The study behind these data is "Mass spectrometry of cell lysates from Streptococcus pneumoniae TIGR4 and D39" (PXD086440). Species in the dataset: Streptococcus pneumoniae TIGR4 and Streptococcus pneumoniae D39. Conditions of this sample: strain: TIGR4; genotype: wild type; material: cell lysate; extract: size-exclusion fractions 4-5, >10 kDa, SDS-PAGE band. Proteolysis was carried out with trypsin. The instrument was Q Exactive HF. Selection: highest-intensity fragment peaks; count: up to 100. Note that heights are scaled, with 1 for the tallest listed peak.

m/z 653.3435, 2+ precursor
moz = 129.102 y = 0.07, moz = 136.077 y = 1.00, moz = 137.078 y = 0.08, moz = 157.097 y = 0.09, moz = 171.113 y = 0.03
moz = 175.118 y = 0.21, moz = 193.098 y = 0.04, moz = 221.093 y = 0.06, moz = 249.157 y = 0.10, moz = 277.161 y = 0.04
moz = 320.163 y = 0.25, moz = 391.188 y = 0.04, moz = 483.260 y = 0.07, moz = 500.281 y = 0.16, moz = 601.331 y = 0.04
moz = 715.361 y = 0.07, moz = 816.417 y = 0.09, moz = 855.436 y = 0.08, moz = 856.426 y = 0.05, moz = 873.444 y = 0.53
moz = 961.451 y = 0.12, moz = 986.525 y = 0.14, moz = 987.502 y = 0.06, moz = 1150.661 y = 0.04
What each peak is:
129.102,a(2)
136.077,immonium Y
137.078,immonium Y 13C
157.097,b(2)
171.113,internal LG
175.118,y(1)
193.098,internal GY-CO
221.093,internal GY
320.163,b(3)
483.260,y(4)-NH3
500.281,y(4)
601.331,y(5)
715.361,y(6)
816.417,y(7)
855.436,y(8)-H2O
856.426,y(8)-NH3
873.444,y(8)
986.525,y(9)
Proposed sequence: VGYLGTNTPIDR
Confidence in the match: firm
Modifications: none
Molecular formula: C57H92N16O19
Calculated mass: 1304.6725 Da
Precursor mass error: -0.0 ppm
Source protein: Anaerobic ribonucleoside-triphosphate reductase (nrdD, A0A0H2ZR20)
Observed mass: 1304.672 Da
Stretches of unproven order: V1-G2, P9-D11